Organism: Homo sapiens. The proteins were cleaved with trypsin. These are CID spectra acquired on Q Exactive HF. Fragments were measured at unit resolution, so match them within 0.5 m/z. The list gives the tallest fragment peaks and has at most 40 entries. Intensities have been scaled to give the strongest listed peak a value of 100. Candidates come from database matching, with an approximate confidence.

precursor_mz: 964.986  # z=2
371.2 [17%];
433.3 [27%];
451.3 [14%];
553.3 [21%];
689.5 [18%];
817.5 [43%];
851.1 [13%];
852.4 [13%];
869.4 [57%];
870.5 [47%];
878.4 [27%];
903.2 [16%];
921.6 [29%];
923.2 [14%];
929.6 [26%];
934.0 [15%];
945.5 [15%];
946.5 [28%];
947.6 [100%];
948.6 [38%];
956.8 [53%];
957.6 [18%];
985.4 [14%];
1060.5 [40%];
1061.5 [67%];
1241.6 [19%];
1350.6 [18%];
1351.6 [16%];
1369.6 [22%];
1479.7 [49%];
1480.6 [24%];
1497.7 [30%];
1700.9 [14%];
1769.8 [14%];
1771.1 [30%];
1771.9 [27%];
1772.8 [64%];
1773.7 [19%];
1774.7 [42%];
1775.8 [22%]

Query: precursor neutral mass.
Evaluating 2 × (m/z − 1.00728) gives 1927.957 Da.

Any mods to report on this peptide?
Yep: a TMTpro tag on the N-terminus, carbamidomethylation on C7 and a TMTpro tag on K10.

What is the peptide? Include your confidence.
[TMTpro]-QQQQQDC[Carbamidomethyl]EEK[TMTpro] [99%]

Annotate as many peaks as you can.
{"y4": 869.4, "b4": 817.5, "b6": 1060.5, "b1": 433.3, "b3": 689.5, "y8-H2O": 1350.6, "y8-H2O M+1": 1351.6, "b5": 945.5, "y1": 451.3, "y4-NH3": 852.4}

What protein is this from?
Rab GTPase-binding effector protein 2 (RABEP2, Q9H5N1), residues 109 to 118.

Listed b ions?
b1, b3, b4, b5 and b6.

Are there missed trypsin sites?
None were missed.

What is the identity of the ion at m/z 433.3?
m/z 433.3 is due to b1, that is, the first residue (Q), charge 1+.